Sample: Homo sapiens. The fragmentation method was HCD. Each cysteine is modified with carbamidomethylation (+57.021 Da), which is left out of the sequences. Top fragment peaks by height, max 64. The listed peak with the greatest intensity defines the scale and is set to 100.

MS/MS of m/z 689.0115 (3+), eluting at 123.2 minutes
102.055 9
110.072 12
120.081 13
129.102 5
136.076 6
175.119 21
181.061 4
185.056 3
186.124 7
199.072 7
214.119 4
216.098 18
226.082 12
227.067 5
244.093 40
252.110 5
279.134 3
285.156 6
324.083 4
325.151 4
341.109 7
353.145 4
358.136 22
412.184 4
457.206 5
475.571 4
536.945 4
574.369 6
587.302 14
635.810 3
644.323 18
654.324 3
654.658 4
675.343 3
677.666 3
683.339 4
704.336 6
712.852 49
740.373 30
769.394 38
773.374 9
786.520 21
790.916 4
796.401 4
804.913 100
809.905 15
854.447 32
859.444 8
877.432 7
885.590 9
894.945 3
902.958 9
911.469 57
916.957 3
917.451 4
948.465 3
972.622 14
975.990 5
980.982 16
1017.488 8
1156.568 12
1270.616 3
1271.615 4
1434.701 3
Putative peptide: NENVAIHNPFRPWWER
Estimated confidence: confident, 99%
Mods: none
Precursor mass error: +2.3 ppm
Neutral mass: 2064.013 Da
Residues whose order the peaks leave open: P9-R11, P12-E15
Peak identities:
102.055 9 imm(E)
110.072 12 imm(H)
120.081 13 imm(F)
129.102 5 n/a
136.076 6 n/a
175.119 21 y(1)+
181.061 4 n/a
185.056 3 n/a
186.124 7 int NV-CO
199.072 7 n/a
214.119 4 int NV
216.098 18 a(2)+
226.082 12 b(2)-H2O+
227.067 5 b(2)-NH3+
244.093 40 b(2)+
252.110 5 int HN
279.134 3 n/a
285.156 6 int NVA
324.083 4 n/a
325.151 4 n/a
341.109 7 b(3)-NH3+
353.145 4 n/a
358.136 22 b(3)+
412.184 4 n/a
457.206 5 b(4)+
475.571 4 n/a
536.945 4 n/a
574.369 6 n/a
587.302 14 y(8)++
635.810 3 y(9)-NH3++
644.323 18 y(9)++
654.324 3 n/a
654.658 4 n/a
675.343 3 n/a
677.666 3 n/a
683.339 4 parent-NH3+++
704.336 6 y(10)-NH3++
712.852 49 y(10)++
740.373 30 n/a
769.394 38 y(11)++
773.374 9 y(5)+
786.520 21 n/a
790.916 4 n/a
796.401 4 y(12)-NH3++
804.913 100 y(12)++
809.905 15 n/a
854.447 32 y(13)++
859.444 8 n/a
877.432 7 n/a
885.590 9 n/a
894.945 3 n/a
902.958 9 y(14)-NH3++
911.469 57 y(14)++
916.957 3 n/a
917.451 4 n/a
948.465 3 n/a
972.622 14 n/a
975.990 5 y(15)++
980.982 16 n/a
1017.488 8 n/a
1156.568 12 y(8)-NH3+
1270.616 3 y(9)-NH3+
1271.615 4 y(9)-NH3+ 13C
1434.701 3 n/a